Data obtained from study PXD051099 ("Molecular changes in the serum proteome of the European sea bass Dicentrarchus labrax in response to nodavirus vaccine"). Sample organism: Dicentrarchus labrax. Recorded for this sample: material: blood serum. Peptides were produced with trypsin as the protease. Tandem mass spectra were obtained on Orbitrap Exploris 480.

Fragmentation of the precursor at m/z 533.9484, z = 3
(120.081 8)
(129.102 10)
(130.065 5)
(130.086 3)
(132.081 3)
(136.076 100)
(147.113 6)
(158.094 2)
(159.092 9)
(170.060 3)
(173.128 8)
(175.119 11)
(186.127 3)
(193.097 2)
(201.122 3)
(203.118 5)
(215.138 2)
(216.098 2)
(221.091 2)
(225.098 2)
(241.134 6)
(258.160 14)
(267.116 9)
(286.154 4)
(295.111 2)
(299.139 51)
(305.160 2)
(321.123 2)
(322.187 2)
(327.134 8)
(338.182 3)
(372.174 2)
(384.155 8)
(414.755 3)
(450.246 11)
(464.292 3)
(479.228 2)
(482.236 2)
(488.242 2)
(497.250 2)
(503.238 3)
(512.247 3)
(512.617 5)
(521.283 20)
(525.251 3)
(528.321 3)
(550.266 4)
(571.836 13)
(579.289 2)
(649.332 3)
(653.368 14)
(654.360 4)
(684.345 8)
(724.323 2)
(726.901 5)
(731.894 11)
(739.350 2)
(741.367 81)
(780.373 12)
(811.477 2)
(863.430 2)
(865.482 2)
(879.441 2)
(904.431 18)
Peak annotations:
ion	m/z
y1 +R	175.119
y7 2+	414.755
y8 2+ +V	464.292
y9 2+ +Q	528.321
y10 2+ +S	571.836
y11 2+ +Y	653.368
y12 2+ +F	726.901
b2 +M(ox)F	295.111
y1-NH3	158.094
y7-NH3	811.477
a2	267.116
p-CH4SO 3+	512.617
imm F	120.081
imm Y	136.076
Plausible peptides:
- M(ox)FYSQVSSPLLRR | 0.99
Modified residues: oxidation on M1 | Theoretical neutral mass: 1598.8239 Da | Bond coverage: 7 of 12 | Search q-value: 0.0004 | Protein: Inter-alpha-trypsin inhibitor heavy chain 2 (itih2, A0A8C4NZU9) | Protein positions: 495-507 | Species: Dicentrarchus labrax | Precursor neutral mass: 1598.823 Da | Order not shown by the fragments: S7-R12
Likely co-fragmented peptide: YYGYAGAFR, 2+, precursor 534.25. Ions: y2 322.187, b2 327.134, b3 384.155, y4 450.246, y5 521.283, y6 684.345, y7 741.367, y8 904.431